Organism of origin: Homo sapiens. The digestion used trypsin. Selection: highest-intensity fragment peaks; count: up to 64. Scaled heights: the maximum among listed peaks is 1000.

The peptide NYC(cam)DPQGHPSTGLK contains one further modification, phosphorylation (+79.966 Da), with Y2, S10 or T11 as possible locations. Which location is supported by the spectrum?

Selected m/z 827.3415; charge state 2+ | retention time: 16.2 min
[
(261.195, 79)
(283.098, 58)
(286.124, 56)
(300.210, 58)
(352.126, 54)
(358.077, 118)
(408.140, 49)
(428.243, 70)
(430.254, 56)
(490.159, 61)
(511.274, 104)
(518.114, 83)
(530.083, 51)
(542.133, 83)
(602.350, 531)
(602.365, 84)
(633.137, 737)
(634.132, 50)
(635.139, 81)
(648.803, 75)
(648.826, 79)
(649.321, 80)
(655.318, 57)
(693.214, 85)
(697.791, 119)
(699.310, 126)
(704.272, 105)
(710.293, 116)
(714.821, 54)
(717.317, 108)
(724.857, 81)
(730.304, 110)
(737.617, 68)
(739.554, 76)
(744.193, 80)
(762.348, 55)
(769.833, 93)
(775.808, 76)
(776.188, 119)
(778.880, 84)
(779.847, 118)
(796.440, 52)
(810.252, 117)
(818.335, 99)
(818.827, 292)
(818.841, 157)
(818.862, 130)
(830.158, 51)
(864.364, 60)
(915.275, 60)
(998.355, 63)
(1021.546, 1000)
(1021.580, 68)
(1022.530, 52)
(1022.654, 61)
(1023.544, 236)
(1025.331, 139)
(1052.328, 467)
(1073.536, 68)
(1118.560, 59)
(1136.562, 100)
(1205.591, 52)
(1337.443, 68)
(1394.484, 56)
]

Answer: Y2 (NY(ph)C(cam)DPQGHPSTGLK). Fits Y2, not S10: y6 at 602.350, b4 at 633.137 and y10 at 1021.546. Y2, not T11, is consistent with y6 at 602.350, b4 at 633.137 and y10 at 1021.546.

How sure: almost certain
Interpreted peaks:
  358.08 b2
  511.27 y10++
  518.11 b3
  602.35 y6
  633.14 b4
  648.80 y12++
  796.44 y8
  818.34 p-H2O++
  818.83 p-NH3++
  818.84 p-H2O++ iso1
  915.28 b7
  1021.55 y10
  1052.33 b8
  1118.56 y11-H2O
  1136.56 y11
  1337.44 b11
  1394.48 b12